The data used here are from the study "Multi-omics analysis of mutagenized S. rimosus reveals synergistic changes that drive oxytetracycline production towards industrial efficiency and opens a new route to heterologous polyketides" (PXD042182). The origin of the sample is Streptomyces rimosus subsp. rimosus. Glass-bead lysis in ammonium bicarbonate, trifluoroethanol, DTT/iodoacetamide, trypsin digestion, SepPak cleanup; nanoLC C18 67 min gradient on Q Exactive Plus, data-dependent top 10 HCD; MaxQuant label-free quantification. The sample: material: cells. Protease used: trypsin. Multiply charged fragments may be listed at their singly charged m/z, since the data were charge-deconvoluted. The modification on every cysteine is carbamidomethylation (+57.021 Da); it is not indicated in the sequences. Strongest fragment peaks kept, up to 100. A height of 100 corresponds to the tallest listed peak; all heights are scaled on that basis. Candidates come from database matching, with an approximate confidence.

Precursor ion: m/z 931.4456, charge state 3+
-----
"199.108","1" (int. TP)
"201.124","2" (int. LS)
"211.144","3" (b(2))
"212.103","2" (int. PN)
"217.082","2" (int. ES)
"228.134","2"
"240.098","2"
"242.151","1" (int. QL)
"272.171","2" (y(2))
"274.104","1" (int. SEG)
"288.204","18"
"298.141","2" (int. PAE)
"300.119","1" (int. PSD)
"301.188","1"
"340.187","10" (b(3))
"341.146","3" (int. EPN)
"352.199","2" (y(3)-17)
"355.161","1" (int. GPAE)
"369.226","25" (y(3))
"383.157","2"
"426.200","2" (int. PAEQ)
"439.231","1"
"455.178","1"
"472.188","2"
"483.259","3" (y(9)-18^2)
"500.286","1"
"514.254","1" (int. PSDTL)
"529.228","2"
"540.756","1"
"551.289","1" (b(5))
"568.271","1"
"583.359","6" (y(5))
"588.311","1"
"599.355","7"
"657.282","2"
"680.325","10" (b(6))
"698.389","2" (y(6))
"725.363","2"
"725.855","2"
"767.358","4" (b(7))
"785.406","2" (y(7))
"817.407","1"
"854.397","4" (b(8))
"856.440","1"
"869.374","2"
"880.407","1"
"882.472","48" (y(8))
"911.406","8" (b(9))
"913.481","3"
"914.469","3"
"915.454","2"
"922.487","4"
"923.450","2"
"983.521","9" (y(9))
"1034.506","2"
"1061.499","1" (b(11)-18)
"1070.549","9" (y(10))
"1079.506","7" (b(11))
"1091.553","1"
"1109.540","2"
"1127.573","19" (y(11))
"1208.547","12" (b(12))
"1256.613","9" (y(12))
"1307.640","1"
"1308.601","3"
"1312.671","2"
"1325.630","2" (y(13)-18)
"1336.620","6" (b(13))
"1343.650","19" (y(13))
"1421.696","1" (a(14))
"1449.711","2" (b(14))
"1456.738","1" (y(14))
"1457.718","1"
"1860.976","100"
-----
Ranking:
- PIEPNESSGPAEQLSEGSTPSDTLPPR, 0.99
PTMs: none | Molecular formula: C117H186N32O47 | Calculated monoisotopic mass: 2791.3148 Da | Share of listed intensity explained: 58% | Backbone bonds with an ion: 21 of 26 | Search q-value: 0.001 | Species: Streptomyces rimosus | Measured neutral mass: 2791.315 Da | Cleavage: one end was not made by the enzyme